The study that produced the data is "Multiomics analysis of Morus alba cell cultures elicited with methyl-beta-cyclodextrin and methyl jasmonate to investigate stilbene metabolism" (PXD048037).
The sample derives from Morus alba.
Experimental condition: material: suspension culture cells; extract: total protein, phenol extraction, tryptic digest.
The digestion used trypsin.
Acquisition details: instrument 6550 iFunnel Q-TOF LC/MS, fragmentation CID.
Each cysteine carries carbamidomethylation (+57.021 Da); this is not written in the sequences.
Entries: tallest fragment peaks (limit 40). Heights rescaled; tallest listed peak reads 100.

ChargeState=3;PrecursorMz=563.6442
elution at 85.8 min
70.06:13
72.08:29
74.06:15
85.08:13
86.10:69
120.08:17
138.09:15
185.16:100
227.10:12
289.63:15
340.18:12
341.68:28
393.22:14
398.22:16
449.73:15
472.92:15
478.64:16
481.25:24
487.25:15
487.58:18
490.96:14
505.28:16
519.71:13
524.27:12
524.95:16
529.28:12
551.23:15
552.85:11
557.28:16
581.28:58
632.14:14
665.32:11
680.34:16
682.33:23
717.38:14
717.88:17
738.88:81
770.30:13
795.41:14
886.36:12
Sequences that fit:
1. VLPELNGK[Carbamyl]LTGMAFR (confidence 0.35)
Neutral mass: 1687.911 Da
Peak labels:
70.06:13 imm P
72.08:29 imm V
74.06:15 imm T
85.08:13 ?
86.10:69 imm L/I
120.08:17 imm F
138.09:15 ?
185.16:100 a2
227.10:12 int. PE
289.63:15 ?
340.18:12 ?
341.68:28 ?
393.22:14 y3
398.22:16 y7(2+)
449.73:15 ?
472.92:15 ?
478.64:16 ?
481.25:24 ?
487.25:15 ?
487.58:18 ?
490.96:14 ?
505.28:16 ?
519.71:13 ?
524.27:12 y4
524.95:16 ?
529.28:12 ?
551.23:15 ?
552.85:11 ?
557.28:16 ?
581.28:58 y5
632.14:14 ?
665.32:11 ?
680.34:16 ?
682.33:23 y6
717.38:14 ?
717.88:17 ?
738.88:81 y13(2+)
770.30:13 ?
795.41:14 y7
886.36:12 ?